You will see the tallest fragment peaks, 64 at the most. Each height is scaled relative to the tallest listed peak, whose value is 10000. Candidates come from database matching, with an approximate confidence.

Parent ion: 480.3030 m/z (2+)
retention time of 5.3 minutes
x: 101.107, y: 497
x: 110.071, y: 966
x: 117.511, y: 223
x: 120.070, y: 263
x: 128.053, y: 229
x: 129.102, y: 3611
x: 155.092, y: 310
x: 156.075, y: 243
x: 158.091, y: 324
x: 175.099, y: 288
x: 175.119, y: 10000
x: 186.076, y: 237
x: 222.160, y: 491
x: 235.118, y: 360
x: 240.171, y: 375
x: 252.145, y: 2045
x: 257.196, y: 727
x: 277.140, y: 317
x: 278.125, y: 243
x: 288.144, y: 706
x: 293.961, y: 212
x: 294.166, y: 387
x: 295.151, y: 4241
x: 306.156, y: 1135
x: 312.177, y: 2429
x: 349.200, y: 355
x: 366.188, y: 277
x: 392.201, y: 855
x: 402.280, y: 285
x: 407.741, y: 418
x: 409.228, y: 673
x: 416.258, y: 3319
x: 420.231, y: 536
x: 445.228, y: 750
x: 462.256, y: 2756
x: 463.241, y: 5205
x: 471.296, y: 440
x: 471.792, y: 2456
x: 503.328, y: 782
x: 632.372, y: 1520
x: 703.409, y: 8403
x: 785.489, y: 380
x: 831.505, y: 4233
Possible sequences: {"KKAETVKR": "99%"}
Modifications: none; Monoisotopic mass: 958.5924 Da; Precursor mass error: -1.0 ppm; Explained intensity: 53%; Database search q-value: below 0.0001; Measured neutral mass: 958.591 Da; Residues the ladder does not order: V6-K7
Ions assigned: 101.107 a1, 158.091 y1-NH3, 175.119 y1, 240.171 b2-NH3, 257.196 b2, 402.280 y3, 407.741 y7-NH3 2+, 416.258 y7 2+, 471.296 prec-H2O 2+, 471.792 prec-NH3 2+, 503.328 y4, 632.372 y5, 703.409 y6, 785.489 b7, 831.505 y7

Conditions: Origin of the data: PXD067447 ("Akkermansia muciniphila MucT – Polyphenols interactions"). Species sampled: Akkermansia muciniphila ATCC BAA-835. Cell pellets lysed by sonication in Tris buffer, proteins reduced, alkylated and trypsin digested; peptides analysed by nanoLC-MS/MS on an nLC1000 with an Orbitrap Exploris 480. Recorded for this sample: strain: MucT (ATCC BAA-835); material: cells; medium: basal medium; treatment: vehicle control; time: 21 h. Proteins were cut into peptides with trypsin. Tandem mass spectra were obtained on Orbitrap Exploris 480 by means of HCD fragmentation.